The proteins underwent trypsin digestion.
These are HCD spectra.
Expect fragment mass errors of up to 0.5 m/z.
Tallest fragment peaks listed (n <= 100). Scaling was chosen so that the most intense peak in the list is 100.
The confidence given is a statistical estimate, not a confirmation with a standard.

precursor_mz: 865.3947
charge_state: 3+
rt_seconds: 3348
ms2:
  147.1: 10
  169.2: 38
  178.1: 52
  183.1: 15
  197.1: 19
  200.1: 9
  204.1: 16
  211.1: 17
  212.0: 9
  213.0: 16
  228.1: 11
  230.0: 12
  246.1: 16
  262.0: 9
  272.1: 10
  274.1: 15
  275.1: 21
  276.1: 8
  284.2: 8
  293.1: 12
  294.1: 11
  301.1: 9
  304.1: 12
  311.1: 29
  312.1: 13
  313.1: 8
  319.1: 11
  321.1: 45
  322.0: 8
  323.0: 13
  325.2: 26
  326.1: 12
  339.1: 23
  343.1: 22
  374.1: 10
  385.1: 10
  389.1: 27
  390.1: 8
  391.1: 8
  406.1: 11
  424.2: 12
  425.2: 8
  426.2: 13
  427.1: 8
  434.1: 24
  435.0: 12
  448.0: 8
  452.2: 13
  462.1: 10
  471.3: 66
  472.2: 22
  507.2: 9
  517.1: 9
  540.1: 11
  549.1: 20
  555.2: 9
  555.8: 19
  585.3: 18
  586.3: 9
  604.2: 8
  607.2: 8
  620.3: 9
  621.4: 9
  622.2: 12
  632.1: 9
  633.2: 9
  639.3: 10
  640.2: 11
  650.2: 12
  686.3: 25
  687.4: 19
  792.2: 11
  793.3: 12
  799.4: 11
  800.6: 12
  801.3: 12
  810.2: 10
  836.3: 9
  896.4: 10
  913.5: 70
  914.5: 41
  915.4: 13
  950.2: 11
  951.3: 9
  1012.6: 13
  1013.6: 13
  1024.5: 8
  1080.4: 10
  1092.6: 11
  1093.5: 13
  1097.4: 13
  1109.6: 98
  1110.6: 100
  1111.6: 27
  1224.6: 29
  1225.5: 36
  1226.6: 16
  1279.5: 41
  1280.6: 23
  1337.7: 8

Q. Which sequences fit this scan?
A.
1. C[Carbamidomethyl]C[Carbamidomethyl]LDTC[Carbamidomethyl]GTEC[Carbamidomethyl]LDPVNITNPVKK 99%

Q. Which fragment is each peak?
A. 147.1 y1 +K, 275.1 y2 +K, 374.1 y3 +V, 471.3 y4 +P, 585.3 y5 +N, 686.3 y6 +T, 799.4 y7 +I, 913.5 y8 +N, 1012.6 y9 +V, 1109.6 y10 +P, 1337.7 y12 +LD, 321.1 b2 +C[Carbamidomethyl]C[Carbamidomethyl], 434.1 b3 +L, 549.1 b4 +D, 650.2 b5 +T, 810.2 b6 +C[Carbamidomethyl], 1097.4 b9 +GTE, 1110.6 b19(2+), 284.2 y5-H2O(2+), 1092.6 y10-NH3, 632.1 b5-H2O, 950.2 b8-H2O, 293.1 a2, 406.1 a3, 792.2 b6-H2O or b13(2+), 1224.6 y11 or b21(2+), 472.2 y4 M+1, 586.3 y5 M+1, 914.5 y8 M+1

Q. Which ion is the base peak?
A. m/z 1110.6 is due to b19(2+), that is, the first 19 residues (CCLDTCGTECLDPVNITNP), charge 2+.

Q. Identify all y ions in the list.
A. y1, y2, y3, y4, y5, y6, y7, y8, y9, y10 and y12.